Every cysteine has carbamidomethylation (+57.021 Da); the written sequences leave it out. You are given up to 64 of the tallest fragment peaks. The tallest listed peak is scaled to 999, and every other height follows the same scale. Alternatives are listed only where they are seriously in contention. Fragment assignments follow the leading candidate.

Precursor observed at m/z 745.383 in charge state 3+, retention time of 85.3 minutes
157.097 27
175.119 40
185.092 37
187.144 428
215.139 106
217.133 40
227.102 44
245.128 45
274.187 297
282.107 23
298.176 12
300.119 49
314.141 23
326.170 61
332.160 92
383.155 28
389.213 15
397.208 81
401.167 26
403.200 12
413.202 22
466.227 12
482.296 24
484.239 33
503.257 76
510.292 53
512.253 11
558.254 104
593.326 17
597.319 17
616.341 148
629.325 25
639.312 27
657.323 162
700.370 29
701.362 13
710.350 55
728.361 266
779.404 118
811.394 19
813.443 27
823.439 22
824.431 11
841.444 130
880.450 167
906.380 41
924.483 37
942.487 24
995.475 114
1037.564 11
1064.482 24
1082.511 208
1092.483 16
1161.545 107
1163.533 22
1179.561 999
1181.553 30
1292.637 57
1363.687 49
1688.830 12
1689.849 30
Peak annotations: y1 +R (175.119) | y2 +V (274.187) | y3 +D (389.213) | y4 +N (503.257) | y5 +L (616.341) | y6 +Y (779.404) | y7 +T (880.450) | y8 +D (995.475) | y9 +S (1082.511) | y10 +P (1179.561) | y11 +L (1292.637) | y12 +A (1363.687) | y15 +PEV (1688.830) | b2 +TI (215.139) | b9 (942.487) | y10-H2O (1161.545) | b9-H2O (924.483) | b10-H2O (1037.564) | a2 (187.144) | internal SP-CO (157.097) | internal SP (185.092) | internal PF-CO (217.133) | internal PE (227.102) | internal PF (245.128) | internal PSD-H2O (282.107) | internal LPS (298.176) | internal PSD (300.119) | internal PEV (326.170) | internal PFS (332.160) | internal PEVA (397.208) | internal PSDT (401.167) | internal SPEV (413.202) | internal PEVAL (510.292) | internal PFSPE (558.254) | internal PFSPEV (657.323)
Candidate: TIPFSPEVALPSDTYLNDVR - very strong, 99%
Modified residues: none
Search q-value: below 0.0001
Protein's organism: Sordaria macrospora

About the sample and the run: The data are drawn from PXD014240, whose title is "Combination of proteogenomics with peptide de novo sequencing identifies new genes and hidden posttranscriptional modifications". The analysed material came from Sordaria macrospora. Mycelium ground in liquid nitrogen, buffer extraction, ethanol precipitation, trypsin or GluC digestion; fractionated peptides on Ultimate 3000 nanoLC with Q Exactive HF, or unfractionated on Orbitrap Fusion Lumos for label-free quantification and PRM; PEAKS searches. Sample conditions: strain: R19027 (wild type); genotype: wild type; genome: PRJNA391581; material: mycelium; time: 7 days; medium: BMM liquid medium; method: trypsin digestion, pH 8. The proteins had been digested by trypsin.